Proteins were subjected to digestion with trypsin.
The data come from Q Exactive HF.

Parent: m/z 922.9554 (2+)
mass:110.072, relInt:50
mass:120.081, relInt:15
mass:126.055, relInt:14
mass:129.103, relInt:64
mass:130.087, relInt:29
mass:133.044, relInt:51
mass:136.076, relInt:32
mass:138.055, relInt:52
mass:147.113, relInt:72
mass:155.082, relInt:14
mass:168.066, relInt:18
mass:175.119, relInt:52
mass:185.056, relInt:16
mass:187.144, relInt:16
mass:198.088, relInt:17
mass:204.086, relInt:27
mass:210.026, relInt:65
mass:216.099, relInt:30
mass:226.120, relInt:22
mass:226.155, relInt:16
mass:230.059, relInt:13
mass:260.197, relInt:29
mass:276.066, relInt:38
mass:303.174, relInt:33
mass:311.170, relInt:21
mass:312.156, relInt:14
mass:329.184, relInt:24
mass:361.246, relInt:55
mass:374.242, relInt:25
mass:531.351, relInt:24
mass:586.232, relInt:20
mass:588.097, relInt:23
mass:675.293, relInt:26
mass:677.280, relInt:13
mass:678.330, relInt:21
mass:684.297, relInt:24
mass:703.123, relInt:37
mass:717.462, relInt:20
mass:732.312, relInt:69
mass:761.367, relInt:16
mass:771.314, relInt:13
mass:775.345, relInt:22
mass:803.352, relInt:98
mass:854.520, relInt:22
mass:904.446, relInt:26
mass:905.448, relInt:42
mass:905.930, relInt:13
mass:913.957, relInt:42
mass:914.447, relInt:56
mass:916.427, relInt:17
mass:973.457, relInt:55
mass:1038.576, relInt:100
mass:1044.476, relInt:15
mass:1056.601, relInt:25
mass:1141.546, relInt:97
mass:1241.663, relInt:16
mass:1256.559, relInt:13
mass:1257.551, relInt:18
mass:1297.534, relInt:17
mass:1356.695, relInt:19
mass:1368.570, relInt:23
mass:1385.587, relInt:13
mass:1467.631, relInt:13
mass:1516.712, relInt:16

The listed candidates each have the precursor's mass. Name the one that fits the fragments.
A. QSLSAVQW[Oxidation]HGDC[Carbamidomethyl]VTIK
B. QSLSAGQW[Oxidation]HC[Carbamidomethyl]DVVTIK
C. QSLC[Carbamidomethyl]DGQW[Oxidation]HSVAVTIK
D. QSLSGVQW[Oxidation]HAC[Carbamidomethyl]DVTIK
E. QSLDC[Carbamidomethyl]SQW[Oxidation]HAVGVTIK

C = QSLC[Carbamidomethyl]DGQW[Oxidation]HSVAVTIK. b and y ions matched to peaks: 7 for A, 7 for B, 13 for C, 7 for D and 8 for E.

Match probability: 0.90
Explained peaks: 147.113 is y(1), 260.197 is y(2), 361.246 is y(3), 531.351 is y(5), 717.462 is y(7), 854.520 is y(8), 1056.601 is y(9), 1241.663 is y(11), 1356.695 is y(12), 1516.712 is y(13), 216.099 is b(2), 329.184 is b(3), 1385.587 is b(12), 129.103 is y(1)-H2O, 130.087 is y(1)-NH3, 1038.576 is y(9)-H2O, 198.088 is b(2)-H2O, 311.170 is b(3)-H2O, 312.156 is b(3)-NH3, 586.232 is b(5)-H2O, 771.314 is b(7)-H2O, 1297.534 is b(11)-NH3, 1368.570 is b(12)-NH3, 684.297 is b(12)-H2O++, 1467.631 is b(13)-NH3, 913.957 is precursor-H2O++, 914.447 is precursor-NH3++, 276.066 is internal-C[Carbamidomethyl]D, 110.072 is Imm-H, 133.044 is Imm-C(cam)